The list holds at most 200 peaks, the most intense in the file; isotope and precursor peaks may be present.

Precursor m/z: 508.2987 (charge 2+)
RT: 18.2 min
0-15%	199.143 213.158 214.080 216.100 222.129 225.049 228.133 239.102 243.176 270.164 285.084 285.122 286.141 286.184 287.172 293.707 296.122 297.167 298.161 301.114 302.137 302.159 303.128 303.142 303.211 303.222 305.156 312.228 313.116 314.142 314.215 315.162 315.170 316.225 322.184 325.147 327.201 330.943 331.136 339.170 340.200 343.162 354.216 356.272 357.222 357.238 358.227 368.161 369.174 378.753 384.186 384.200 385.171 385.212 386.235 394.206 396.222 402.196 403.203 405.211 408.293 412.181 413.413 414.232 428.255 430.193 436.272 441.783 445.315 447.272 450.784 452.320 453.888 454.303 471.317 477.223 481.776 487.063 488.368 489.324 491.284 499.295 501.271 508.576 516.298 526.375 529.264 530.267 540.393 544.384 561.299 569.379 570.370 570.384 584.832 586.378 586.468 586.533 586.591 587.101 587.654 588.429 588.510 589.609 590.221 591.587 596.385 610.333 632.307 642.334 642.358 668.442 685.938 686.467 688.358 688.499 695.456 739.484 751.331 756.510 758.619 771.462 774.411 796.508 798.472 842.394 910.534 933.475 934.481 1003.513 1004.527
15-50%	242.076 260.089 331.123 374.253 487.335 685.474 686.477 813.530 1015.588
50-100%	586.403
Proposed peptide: DSGAVVIAKR
Estimated probability: 0.99
Modified residues: none
Chemical formula: C43H78N14O14
Monoisotopic mass: 1014.5822 Da
Explained intensity: 76%
Protein match: DNA-directed RNA polymerase subunit beta (rpoB, B8GZW7)
Precursor neutral mass: 1014.583 Da
Fragment annotation:
  586.40 y5
  487.34 y4
  813.53 y8
  1015.59 precursor
  331.12 b4
  685.47 y6
  242.08 b3-H2O
  260.09 b3
  374.25 y3
  686.48 y6+i
  756.51 y7
  430.19 b5
  303.13 a4
  412.18 b5-H2O
  286.18 y2-NH3
  668.44 y6-NH3
  303.21 y2
  402.20 a5
  450.78 y9(2+)
  569.38 y5-NH3
  570.38 y5-NH3+i
  327.20 internal GAVV
  313.12 b4-H2O
  199.14 internal VV
  357.22 y3-NH3
  441.78 y9-H2O(2+)
  216.10 internal SGA
  293.71 y5(2+)
  499.30 precursor-H2O(2+)
  529.26 b6
  378.75 y7(2+)
  642.36 b7
  213.16 internal VI
  739.48 y7-NH3
  228.13 internal GAV
  796.51 y8-NH3
  312.23 internal VVI

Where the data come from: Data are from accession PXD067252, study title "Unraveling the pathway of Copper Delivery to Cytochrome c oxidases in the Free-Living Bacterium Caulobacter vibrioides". The sample is from Caulobacter vibrioides NA1000. Experimental condition: strain: NA1000; material: whole cells. Proteolysis was carried out with trypsin. The instrument in this experiment was timsTOF Pro.